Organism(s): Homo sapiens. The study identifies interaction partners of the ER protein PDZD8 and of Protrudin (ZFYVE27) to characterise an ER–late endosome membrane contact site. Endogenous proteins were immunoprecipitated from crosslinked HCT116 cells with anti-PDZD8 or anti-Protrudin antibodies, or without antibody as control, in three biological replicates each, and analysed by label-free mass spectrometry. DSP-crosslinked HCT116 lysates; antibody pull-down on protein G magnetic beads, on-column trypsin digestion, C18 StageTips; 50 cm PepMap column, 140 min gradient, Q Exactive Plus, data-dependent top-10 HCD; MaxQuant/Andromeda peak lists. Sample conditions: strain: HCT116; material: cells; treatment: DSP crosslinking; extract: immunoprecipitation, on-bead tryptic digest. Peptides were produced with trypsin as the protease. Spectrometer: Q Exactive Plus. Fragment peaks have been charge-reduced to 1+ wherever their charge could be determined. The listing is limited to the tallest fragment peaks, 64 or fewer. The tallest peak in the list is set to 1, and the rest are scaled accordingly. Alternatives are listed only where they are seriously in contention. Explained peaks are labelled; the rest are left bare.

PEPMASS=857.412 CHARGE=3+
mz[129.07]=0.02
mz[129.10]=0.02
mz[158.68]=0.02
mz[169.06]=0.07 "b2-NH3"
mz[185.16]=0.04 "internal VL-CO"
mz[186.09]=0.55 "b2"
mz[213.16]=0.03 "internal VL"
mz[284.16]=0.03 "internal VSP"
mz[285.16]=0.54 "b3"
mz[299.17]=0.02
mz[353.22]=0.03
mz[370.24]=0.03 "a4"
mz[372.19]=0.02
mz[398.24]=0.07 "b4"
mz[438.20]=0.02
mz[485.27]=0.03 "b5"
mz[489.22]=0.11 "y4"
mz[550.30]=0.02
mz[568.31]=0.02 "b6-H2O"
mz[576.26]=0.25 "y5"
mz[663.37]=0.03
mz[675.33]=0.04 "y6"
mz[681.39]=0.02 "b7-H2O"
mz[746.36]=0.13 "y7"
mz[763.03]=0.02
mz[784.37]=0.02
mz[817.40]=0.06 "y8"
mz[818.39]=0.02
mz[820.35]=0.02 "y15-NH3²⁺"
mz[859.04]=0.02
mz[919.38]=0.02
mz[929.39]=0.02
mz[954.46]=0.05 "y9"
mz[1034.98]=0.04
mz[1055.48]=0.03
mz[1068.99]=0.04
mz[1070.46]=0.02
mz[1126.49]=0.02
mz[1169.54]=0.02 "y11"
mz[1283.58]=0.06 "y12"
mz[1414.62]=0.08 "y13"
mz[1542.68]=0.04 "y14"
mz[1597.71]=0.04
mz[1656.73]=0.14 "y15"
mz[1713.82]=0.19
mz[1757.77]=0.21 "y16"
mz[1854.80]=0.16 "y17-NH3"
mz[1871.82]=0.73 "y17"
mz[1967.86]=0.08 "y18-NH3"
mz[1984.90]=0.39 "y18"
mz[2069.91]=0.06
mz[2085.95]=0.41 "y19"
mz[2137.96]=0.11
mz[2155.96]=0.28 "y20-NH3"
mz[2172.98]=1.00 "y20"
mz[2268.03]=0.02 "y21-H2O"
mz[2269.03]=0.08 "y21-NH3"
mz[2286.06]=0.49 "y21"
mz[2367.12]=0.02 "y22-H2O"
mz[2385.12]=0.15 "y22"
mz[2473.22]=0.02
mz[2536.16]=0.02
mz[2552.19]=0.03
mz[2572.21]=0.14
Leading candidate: GQVLSTINTNQMNNTHAAVSPC(+57.02)GR 0.99
Formula: C103H172N36O37S2
Intensity explained: 86%
Cleavages seen: 18 of 23
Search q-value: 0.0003
Precursor neutral mass: 2569.214 Da